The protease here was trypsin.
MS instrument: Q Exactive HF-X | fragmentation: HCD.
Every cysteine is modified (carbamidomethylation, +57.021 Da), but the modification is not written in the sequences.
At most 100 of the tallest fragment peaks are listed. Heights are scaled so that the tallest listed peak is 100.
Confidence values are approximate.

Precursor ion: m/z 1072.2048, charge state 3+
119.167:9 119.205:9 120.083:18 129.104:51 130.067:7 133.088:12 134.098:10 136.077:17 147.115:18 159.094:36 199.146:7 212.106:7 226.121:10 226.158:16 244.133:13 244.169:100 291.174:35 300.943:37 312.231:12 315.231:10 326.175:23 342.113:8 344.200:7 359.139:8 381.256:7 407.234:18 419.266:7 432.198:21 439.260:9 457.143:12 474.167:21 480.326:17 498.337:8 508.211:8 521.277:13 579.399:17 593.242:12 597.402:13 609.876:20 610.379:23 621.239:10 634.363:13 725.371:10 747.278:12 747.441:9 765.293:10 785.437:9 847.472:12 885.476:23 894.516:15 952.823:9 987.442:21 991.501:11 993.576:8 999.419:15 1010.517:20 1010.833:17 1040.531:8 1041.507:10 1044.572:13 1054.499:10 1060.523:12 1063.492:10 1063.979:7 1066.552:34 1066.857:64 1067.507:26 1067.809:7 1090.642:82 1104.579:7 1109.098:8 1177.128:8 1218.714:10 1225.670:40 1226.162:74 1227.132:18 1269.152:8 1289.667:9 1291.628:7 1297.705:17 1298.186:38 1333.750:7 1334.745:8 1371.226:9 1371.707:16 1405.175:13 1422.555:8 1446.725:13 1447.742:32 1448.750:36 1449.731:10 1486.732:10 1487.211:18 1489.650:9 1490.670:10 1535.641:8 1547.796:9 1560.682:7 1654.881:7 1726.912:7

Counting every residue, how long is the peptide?
It has 28 residues.

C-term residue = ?
Lysine [K].

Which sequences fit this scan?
{"WGDDFGSPHETFIASSFDKPVFILNYPK": "firm"}

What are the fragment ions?
- y2, 244.17
- y9, 1090.64
- y21(2+) 13C, 1226.16
- y1-H2O, 129.10
- y21(2+), 1225.67
- imm(W), 159.09
- y10(2+) 13C, 610.38
- b4, 474.17
- y10(2+), 609.88
- y3, 407.23
- imm(F), 120.08
- y1, 147.12
- imm(Y), 136.08
- y2-H2O, 226.16
- b9, 999.42
- y7, 894.52
- y4, 521.28
- y5, 634.36
- b7-H2O, 747.28
- a5, 593.24
- b7, 765.29
- b5, 621.24
- int PHETFI, 725.37
- y6, 747.44
- y24(2+), 1371.23
- b13, 1489.65
- y25(3+), 952.82
- b3, 359.14
- y22(2+), 1269.15
- y8, 993.58
- y11 13C, 1334.75
- y20(2+), 1177.13
- y14, 1654.88
- b14, 1560.68
- y11, 1333.75
- int PVF, 344.20